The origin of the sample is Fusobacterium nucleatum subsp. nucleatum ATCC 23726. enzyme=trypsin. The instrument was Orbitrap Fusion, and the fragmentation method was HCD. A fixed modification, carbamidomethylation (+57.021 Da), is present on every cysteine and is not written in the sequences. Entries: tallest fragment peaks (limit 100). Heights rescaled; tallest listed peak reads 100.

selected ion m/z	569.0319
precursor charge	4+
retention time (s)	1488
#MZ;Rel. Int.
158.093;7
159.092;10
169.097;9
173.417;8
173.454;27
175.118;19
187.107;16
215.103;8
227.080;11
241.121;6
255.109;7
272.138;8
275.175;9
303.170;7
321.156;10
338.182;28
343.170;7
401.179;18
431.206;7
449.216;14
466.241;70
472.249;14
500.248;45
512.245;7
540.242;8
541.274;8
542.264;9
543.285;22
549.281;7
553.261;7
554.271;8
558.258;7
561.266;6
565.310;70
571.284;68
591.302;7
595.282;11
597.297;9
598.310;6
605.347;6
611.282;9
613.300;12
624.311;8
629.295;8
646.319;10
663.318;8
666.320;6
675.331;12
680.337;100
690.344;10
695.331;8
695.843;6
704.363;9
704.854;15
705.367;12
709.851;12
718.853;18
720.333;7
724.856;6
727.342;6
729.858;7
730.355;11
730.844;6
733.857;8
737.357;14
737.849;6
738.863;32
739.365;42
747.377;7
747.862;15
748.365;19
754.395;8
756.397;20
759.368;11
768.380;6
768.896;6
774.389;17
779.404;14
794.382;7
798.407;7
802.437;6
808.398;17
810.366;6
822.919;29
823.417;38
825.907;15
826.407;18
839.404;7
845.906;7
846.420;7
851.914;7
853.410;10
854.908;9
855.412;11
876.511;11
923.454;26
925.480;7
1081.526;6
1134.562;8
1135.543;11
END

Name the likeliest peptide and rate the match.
{"DREVT(fo)PAWRPNGSVDVQYR": "probable, 90%"}

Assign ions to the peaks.
- y1-NH3, 158.09
- imm W, 159.09
- int(PA), 169.10
- y1, 175.12
- int(SV), 187.11
- int(VD), 215.10
- b2-NH3, 255.11
- b2, 272.14
- y2-NH3, 321.16
- y2, 338.18
- b3, 401.18
- y3-NH3, 449.22
- y3, 466.24
- a4, 472.25
- b4, 500.25
- y4, 565.31
- b5-H2O, 611.28
- b5, 629.30
- y5-NH3, 663.32
- y5, 680.34
- b12-H2O^2, 695.33
- y12-H2O^2, 729.86
- y12-NH3^2, 730.36
- y12^2, 738.86
- y12^2 M+1, 739.37
- b13^2, 747.86
- b13^2 M+1, 748.37
- y13^2, 774.39
- y6, 779.40
- y14^2, 822.92
- y14^2 M+1, 823.42
- b15-H2O^2, 845.91
- b15^2, 854.91
- b15^2 M+1, 855.41
- y8, 923.45
- y10, 1134.56

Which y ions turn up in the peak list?
y1, y2, y3, y4, y5, y6, y8, y10, y12, y13 and y14.

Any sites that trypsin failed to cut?
n = 1; after R2.

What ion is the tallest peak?
Ion y5 is the peak at m/z 680.337: the last 5 residues (DVQYR), charge 1+.

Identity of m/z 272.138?
m/z 272.138 is assigned as b2, that is, the first 2 residues (DR), charge 1+.